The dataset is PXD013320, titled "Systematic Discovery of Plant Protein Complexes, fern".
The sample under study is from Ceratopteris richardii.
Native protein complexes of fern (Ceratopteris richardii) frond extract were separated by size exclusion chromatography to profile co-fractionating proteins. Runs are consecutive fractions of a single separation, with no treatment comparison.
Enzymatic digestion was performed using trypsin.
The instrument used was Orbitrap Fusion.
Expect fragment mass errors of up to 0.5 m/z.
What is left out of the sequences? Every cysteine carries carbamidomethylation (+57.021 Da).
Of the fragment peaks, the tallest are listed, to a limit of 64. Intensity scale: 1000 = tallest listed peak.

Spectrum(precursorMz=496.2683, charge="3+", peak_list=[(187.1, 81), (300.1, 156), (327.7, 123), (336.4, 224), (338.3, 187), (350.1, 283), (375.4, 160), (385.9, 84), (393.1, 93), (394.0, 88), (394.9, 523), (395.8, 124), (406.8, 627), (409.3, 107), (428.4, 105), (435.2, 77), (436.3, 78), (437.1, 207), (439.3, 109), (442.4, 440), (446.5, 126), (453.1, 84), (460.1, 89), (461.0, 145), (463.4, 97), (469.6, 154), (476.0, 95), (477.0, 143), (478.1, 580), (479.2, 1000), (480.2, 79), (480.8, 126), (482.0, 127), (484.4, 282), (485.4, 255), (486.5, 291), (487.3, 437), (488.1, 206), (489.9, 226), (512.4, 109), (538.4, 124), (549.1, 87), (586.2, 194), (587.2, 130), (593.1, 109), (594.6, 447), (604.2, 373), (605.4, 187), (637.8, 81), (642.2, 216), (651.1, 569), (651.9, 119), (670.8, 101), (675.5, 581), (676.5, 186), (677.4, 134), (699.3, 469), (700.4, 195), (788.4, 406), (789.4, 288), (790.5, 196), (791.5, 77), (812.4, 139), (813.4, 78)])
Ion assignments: y5+ (604.2), y6+ +A (675.5), y7+ +I (788.4), y7++ (394.9), y11++ (594.6), y12++ +I (651.1), b2+ +DA (187.1), b3+ +I (300.1), b6+ +GND (586.2), b7+ +I (699.3), b7++ (350.1), b8+ +I (812.4), b8++ (406.8), b9++ +A (442.4), b13++ (670.8), y5+ isotope (605.4), y6+ isotope (676.5), b7+ isotope (700.4), b8+ isotope (813.4)
Proposed peptide: DAIGNDIIASAWLK [firm, 99%]
Modified residues: none
Formula: C67H107N17O21
Intensity explained: 43%
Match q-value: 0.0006
Taxon: Ceratopteris richardii
Stretches of unproven order: D1-A2, G4-D6, S10-L13